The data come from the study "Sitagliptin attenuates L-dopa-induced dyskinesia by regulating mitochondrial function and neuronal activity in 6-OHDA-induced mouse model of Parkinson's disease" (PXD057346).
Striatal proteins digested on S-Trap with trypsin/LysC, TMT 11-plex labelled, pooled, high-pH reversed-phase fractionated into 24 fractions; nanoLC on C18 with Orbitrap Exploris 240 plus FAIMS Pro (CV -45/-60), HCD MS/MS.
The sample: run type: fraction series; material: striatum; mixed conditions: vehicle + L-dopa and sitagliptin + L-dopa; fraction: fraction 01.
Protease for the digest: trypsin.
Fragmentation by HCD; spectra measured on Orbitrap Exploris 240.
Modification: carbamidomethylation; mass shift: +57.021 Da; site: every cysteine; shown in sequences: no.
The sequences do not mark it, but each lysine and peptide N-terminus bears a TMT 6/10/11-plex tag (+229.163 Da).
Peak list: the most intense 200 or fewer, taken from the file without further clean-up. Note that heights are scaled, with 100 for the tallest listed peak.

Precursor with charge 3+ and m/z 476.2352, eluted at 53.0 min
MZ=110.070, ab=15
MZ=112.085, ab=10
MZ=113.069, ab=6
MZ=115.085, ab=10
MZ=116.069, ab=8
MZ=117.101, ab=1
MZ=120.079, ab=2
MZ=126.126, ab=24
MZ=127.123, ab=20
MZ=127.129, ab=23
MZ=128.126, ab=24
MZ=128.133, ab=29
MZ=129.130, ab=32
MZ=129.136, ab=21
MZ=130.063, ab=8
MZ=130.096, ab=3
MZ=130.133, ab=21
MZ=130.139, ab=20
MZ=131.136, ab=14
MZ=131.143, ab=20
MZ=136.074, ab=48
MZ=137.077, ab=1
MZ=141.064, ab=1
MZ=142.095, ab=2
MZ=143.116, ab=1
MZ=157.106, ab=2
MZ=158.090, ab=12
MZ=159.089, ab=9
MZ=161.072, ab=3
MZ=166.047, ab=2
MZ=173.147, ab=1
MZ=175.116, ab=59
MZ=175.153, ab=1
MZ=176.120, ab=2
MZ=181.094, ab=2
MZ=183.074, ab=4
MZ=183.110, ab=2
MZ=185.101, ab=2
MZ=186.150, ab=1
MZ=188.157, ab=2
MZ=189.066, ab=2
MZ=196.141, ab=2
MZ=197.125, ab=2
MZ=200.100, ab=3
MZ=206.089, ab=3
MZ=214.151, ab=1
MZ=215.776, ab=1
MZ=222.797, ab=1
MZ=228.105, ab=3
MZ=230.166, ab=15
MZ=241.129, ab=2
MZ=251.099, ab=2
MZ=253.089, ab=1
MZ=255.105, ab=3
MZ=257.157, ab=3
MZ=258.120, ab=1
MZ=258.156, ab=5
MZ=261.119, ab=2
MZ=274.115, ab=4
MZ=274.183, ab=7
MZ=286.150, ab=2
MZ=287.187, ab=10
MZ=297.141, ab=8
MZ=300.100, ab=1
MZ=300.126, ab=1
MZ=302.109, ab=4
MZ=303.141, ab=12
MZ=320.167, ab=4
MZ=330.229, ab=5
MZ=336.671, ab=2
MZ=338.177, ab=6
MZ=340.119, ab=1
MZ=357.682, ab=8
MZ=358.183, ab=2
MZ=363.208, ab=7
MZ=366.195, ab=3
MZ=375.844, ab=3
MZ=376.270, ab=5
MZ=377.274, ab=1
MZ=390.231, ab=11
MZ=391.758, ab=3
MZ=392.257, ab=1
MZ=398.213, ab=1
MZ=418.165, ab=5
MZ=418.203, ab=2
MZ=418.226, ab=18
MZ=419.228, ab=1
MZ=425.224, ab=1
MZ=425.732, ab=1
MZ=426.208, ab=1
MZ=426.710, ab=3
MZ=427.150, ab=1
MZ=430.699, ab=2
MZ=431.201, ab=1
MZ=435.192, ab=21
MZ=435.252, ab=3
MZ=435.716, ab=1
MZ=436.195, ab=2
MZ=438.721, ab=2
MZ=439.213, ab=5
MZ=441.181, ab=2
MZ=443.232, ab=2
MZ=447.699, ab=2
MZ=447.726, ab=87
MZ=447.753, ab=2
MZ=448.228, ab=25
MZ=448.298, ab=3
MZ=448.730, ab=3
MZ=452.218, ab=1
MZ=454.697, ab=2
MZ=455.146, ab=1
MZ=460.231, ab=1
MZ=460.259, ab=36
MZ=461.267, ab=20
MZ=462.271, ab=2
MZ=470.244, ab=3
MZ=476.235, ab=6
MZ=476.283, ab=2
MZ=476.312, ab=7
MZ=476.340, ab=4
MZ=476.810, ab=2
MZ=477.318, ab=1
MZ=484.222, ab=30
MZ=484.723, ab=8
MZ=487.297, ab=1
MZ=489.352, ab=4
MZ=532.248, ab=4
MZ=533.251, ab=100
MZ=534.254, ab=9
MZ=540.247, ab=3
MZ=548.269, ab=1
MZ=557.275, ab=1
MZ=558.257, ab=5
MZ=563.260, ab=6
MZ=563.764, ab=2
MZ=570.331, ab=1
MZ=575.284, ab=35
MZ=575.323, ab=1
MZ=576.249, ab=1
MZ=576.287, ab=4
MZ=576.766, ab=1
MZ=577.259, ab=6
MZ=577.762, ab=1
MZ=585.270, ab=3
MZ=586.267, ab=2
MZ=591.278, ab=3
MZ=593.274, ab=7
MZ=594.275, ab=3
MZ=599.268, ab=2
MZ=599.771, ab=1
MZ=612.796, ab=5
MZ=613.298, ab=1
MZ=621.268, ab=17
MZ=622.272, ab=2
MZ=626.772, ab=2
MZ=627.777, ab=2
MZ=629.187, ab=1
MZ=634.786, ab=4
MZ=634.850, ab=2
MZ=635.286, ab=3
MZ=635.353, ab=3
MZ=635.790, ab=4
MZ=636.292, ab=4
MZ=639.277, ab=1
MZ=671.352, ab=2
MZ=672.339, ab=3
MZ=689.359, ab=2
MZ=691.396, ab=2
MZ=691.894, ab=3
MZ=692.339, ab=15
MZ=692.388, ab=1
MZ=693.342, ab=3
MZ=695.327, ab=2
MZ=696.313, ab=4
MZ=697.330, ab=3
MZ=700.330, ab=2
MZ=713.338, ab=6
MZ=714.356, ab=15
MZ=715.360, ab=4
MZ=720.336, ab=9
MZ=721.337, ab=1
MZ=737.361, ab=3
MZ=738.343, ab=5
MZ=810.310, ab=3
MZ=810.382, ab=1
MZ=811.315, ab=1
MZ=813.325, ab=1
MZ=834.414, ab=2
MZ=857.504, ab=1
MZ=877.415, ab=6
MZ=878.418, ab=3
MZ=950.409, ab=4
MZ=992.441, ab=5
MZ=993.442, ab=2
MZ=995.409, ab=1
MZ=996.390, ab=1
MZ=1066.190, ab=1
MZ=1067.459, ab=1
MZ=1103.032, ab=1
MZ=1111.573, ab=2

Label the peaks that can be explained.
y1 +R = 175.116, y2 +V = 274.183, y3 +W = 460.259, y4 +D = 575.284, y5++ +R = 366.195, y6++ +Y = 447.726, b1 +G = 287.187, b2 +M = 418.226, b3 +D = 533.251, b4 +Y = 696.313, b5++ +R = 426.710, b6++ +D = 484.222, b7++ +W = 577.259, y1-H2O = 157.106, y1-NH3 = 158.090, y2-NH3 = 257.157, y3-NH3 = 443.232, y4-H2O = 557.275, y4-NH3 = 558.257, y5-NH3 = 714.356, y5-NH3++ = 357.682, y6-NH3 = 877.415, y6-H2O++ = 438.721, y6-NH3++ = 439.213, y7-NH3 = 992.441, b6-NH3 = 950.409, a2 = 390.231, parent+++ = 476.235, int(WV-CO) = 258.156, int(DW-CO) = 274.115, int(WV) = 286.150, int(DW) = 302.109, int(YR) = 320.167, int(DYR) = 435.192, int(YRDW) = 621.268, Imm-R-NH3 = 112.085, Imm-Y = 136.074, Imm-W = 159.089, cleaved tag = 230.166, reporter = 126.126, reporter = 127.123, reporter = 127.129, reporter = 128.126, reporter = 128.133, reporter = 129.130, reporter = 129.136, reporter = 130.133, reporter = 130.139, reporter = 131.136, reporter = 131.143, Imm-Y isotope = 137.077, y1 isotope = 176.120, y5-NH3++ isotope = 358.183, b2 isotope = 419.228, int(DYR) isotope = 436.195, y6++ isotope = 448.228, y6++ 2nd isotope = 448.730, y3 isotope = 461.267, y3 2nd isotope = 462.271, b6++ isotope = 484.723, b3 isotope = 534.254, y4 isotope = 576.287, b7++ isotope = 577.762, int(YRDW) isotope = 622.272, y5-NH3 isotope = 715.360, y6-NH3 isotope = 878.418, y7-NH3 isotope = 993.442

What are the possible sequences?
GMDYRDWVR
Certainty: 99%

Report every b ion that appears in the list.
b1, b2, b3, b4, b5, b6 and b7.